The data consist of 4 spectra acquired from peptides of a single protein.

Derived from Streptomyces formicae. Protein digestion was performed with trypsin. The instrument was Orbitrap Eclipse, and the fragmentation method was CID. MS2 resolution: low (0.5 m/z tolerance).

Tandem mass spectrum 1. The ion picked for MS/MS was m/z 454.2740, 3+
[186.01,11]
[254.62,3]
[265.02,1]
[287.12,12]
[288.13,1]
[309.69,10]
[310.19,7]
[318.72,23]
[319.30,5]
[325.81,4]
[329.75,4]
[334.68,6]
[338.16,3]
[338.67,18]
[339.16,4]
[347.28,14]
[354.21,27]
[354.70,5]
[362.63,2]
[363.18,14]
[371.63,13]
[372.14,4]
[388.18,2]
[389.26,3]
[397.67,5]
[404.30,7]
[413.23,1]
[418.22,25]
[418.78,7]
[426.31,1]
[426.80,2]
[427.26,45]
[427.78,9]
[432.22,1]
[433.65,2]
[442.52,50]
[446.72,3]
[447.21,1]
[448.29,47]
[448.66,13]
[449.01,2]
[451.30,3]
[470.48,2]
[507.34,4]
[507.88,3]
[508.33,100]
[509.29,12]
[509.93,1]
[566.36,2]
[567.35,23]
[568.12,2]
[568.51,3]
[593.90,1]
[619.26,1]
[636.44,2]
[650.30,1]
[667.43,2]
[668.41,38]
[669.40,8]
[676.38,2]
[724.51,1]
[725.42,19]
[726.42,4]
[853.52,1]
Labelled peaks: y1 = 451.30 | y2 = 508.33 | y3 = 636.44 | y3 2+ = 318.72 | y4 2+ = 347.28 | y5 2+ = 397.67 | b1 = 404.30 | b2 = 567.35 | b3 = 668.41 | b4 = 725.42 | b4 2+ = 363.18 | b5 = 853.52 | b5 2+ = 427.26 | b4-H2O 2+ = 354.21 | b5-H2O 2+ = 418.22 | b6-H2O 2+ = 446.72 | y4-NH3 2+ or y4-H2O 2+ = 338.67 | prec-H2O 3+ = 448.29 | y2 iso1 = 509.29 | b3 iso1 = 669.40 | b4 iso1 = 726.42
Peptide: [TMTpro]-VYTGQGK[TMTpro] (99%)

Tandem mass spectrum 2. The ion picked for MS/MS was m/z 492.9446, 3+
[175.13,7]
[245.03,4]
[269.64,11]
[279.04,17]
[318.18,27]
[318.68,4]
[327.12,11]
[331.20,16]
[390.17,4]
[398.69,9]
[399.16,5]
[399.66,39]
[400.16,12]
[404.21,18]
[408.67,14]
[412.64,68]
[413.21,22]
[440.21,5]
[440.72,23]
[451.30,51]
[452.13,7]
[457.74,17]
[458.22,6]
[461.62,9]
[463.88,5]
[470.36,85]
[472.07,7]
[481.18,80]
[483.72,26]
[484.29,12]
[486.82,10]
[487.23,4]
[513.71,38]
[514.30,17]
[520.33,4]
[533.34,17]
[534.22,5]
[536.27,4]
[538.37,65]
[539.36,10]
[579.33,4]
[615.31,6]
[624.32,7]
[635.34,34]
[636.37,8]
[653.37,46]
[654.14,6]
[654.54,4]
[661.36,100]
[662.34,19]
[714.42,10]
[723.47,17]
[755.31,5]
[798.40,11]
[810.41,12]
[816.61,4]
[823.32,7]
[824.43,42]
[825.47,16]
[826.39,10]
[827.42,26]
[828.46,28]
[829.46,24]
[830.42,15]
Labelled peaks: y1 = 451.30 | y2 = 538.37 | y2 2+ = 269.64 | y3 = 653.37 | y4 2+ = 408.67 | b2 = 533.34 | b3 = 661.36 | b4 = 824.43 | b4 2+ = 412.64 | b5 2+ = 470.36 | b6 2+ = 513.71 | y2-H2O = 520.33 | y3-H2O = 635.34 | y4-H2O = 798.40 | y5-H2O 2+ = 463.88 | y1 iso1 = 452.13 | b2 iso1 = 534.22 | y2 iso1 = 539.36 | b3 iso1 = 662.34 | b4 iso1 = 825.47
Peptide: [TMTpro]-VEQYDSK[TMTpro] (99%)

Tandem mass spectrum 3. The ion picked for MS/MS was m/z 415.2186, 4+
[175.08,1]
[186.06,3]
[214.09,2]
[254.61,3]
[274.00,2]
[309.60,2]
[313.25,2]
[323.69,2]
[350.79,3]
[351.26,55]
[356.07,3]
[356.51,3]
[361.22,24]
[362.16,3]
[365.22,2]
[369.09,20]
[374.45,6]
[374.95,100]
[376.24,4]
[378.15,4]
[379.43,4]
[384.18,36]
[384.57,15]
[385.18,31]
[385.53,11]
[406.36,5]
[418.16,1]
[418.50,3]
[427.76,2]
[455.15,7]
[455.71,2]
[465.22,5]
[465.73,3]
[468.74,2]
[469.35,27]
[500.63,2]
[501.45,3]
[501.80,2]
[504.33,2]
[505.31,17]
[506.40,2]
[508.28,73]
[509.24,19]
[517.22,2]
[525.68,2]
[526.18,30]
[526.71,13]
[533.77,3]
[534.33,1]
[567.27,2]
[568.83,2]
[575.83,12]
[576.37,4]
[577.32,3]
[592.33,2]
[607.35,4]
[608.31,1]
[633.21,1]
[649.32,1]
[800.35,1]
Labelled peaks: y2 = 361.22 | y3 = 508.28 | y3 2+ = 254.61 | y4 = 607.35 | y7 2+ = 465.22 | y8 2+ = 533.77 | b1 = 376.24 | b2 = 505.31 | b3 = 592.33 | b4 2+ = 365.22 | b6 2+ = 469.35 | b7 2+ = 526.18 | b7 3+ = 351.26 | b8 2+ = 575.83 | b8 3+ = 384.18 | y2 iso1 = 362.16 | b2 iso1 = 506.40 | y3 iso1 = 509.24 | y4 iso1 = 608.31
Peptide: [TMTpro]-AESHAHNVFWR (99%)

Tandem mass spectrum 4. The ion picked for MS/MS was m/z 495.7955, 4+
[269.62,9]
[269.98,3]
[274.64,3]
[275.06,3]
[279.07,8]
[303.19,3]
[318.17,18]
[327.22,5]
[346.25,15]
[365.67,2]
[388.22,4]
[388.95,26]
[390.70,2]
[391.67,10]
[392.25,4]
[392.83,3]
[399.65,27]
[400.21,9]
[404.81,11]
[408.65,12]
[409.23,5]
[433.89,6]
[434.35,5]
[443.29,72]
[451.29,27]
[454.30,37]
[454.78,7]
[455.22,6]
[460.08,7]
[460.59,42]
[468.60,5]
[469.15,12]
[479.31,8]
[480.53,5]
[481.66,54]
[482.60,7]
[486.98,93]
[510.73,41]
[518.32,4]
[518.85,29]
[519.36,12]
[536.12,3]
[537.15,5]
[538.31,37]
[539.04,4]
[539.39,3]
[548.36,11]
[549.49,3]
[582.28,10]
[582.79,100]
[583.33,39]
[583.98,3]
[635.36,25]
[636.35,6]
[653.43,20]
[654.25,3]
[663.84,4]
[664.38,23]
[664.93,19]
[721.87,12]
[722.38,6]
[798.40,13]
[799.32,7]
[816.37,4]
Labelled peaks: y1 = 451.29 | y2 = 538.31 | y2 2+ = 269.62 | y3 = 653.43 | y4 = 816.37 | y4 2+ = 408.65 | b2 2+ = 404.81 | b3 2+ = 454.30 | b4 2+ = 518.85 | b5 2+ = 582.79 | b6 2+ = 664.38 | b7 2+ = 721.87 | y3-H2O = 635.36 | y3 iso1 = 654.25
Peptide: [TMTpro]-AK[TMTpro]VEQYDSK[TMTpro] (99%)

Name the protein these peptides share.
Amine oxidase (KY5_6313, A0A291QHY4).

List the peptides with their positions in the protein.
VYTGQGK (180-186), AESHAHNVFWR (246-256), AKVEQYDSK (267-275), VEQYDSK (269-275).

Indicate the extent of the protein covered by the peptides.
Coverage: 27 of 439 residues, 6%.